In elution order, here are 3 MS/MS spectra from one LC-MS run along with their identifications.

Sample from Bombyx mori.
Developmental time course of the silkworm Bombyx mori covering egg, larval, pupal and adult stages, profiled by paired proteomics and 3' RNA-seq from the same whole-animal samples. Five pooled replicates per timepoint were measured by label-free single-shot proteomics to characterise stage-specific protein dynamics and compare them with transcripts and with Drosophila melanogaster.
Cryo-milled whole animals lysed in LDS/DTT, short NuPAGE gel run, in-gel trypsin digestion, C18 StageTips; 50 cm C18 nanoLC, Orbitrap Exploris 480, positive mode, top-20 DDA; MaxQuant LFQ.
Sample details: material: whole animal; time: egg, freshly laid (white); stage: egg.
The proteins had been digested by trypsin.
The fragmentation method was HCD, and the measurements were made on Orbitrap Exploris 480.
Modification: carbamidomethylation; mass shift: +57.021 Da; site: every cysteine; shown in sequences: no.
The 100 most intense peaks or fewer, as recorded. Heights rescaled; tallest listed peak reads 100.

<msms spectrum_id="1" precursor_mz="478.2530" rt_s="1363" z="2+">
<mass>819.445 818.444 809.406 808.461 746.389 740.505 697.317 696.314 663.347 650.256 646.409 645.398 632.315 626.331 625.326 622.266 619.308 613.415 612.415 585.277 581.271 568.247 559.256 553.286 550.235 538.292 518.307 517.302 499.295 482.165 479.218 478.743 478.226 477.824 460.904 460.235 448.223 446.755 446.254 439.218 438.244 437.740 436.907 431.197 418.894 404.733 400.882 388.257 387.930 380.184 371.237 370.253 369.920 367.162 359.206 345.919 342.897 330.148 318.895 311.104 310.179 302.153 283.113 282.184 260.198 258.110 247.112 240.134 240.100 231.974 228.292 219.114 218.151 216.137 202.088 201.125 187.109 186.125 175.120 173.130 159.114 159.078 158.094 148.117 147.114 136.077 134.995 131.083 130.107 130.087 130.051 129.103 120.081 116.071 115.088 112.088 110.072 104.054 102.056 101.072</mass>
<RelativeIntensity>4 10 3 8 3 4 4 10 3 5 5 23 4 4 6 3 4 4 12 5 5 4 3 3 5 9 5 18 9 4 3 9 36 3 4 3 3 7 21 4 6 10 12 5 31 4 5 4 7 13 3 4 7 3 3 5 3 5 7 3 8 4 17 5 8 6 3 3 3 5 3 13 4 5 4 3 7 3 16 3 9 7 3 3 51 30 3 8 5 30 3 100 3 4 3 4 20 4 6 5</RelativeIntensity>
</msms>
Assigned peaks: {"129.103": "y1-H2O", "147.114": "y1", "130.087": "y1-NH3", "136.077": "immonium Y", "645.398": "y5", "446.254": "precursor-CH4SO++", "517.302": "y4", "283.113": "a2", "499.295": "y4-H2O", "808.461": "y6", "260.198": "y2", "446.755": "precursor-CH4SO++ 13C", "102.056": "immonium E", "518.307": "y4 13C", "101.072": "immonium Q", "130.107": "y1-H2O 13C", "550.235": "b4-H2O", "568.247": "b4", "388.257": "y3", "404.733": "y6++", "104.054": "immonium M", "148.117": "y1 13C", "311.104": "b2"}
ID: M[Oxidation]YKEQIK
Estimated confidence: confident

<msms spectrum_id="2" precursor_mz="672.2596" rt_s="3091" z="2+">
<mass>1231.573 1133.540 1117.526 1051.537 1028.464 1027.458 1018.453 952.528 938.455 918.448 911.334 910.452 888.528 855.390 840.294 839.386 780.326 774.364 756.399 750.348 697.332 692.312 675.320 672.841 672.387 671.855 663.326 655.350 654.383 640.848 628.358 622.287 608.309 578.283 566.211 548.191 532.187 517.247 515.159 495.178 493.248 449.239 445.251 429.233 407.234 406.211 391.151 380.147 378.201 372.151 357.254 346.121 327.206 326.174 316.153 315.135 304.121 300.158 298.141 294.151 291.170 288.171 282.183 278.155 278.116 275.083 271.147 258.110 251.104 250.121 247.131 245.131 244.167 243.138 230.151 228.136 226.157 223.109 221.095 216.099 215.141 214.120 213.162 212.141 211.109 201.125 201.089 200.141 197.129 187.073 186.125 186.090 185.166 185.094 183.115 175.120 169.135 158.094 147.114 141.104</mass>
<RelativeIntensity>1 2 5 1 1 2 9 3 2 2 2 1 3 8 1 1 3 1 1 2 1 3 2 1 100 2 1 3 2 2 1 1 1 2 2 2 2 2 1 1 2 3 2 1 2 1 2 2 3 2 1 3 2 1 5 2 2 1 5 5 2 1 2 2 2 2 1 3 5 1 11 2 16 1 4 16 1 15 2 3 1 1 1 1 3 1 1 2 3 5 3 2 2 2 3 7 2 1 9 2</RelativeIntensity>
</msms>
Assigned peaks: {"223.109": "a2", "247.131": "y2", "251.104": "b2", "548.191": "b5-H2O", "566.211": "b5", "380.147": "b3", "911.334": "b8", "495.178": "b4", "840.294": "b7"}
ID: SYEDACNAGELD
Estimated confidence: probable

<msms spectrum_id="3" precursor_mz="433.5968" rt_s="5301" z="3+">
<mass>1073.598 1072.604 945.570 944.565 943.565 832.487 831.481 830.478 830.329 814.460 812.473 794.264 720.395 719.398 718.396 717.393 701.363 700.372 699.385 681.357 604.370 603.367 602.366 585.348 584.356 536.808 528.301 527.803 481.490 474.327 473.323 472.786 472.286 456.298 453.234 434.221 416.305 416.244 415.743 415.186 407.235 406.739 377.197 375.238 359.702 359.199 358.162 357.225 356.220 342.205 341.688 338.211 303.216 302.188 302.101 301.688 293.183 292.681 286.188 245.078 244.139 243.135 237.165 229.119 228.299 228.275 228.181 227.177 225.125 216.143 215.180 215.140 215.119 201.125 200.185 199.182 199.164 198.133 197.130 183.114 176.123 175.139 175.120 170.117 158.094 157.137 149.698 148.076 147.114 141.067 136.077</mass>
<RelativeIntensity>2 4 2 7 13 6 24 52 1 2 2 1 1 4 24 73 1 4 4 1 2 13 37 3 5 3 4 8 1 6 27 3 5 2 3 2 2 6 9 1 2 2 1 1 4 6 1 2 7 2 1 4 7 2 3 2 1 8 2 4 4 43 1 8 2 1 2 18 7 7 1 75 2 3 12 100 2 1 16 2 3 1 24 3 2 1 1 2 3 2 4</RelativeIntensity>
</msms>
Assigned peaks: {"199.182": "a2", "215.140": "internal-IE-CO", "717.393": "y6", "830.478": "y7", "243.135": "internal-IE", "602.366": "y5", "473.323": "y4", "175.120": "y1", "831.481": "y7 13C", "718.396": "y6 13C", "227.177": "b2", "943.565": "y8", "603.367": "y5 13C", "200.185": "a2 13C", "415.743": "y7++", "527.803": "y9-H2O++", "229.119": "internal-LD", "292.681": "y5-H2O++", "303.216": "y2", "944.565": "y8 13C", "216.143": "internal-IE-CO 13C", "225.125": "internal-IE-H2O", "356.220": "b3", "832.487": "y7 13C2", "474.327": "y4 13C", "416.244": "y7++ 13C", "359.199": "y6++", "584.356": "y5-H2O", "472.286": "y8++", "1072.604": "y9", "700.372": "y6-NH3", "338.211": "b3-H2O", "528.301": "y9-H2O++ 13C", "719.398": "y6 13C2", "699.385": "y6-H2O", "245.078": "internal-DE", "359.702": "y6++ 13C", "244.139": "internal-IE 13C", "302.101": "internal-DEG", "472.786": "y8++ 13C", "536.808": "y9++", "201.125": "internal-LD-CO", "176.123": "y1 13C", "812.473": "y7-H2O", "416.305": "y3", "1073.598": "y9 13C", "342.205": "internal-LLD", "357.225": "b3 13C", "301.688": "y5++", "158.094": "y1-NH3", "604.370": "y5 13C2", "406.739": "y7-H2O++", "945.570": "y8 13C2", "456.298": "y4-NH3", "228.181": "b2 13C", "286.188": "y2-NH3", "415.186": "internal-LDEG", "720.395": "y6 13C3", "293.183": "y5-H2O++ 13C", "358.162": "internal-LDE", "237.165": "y4++"}
ID: LIELLDEGLKR
Estimated confidence: confident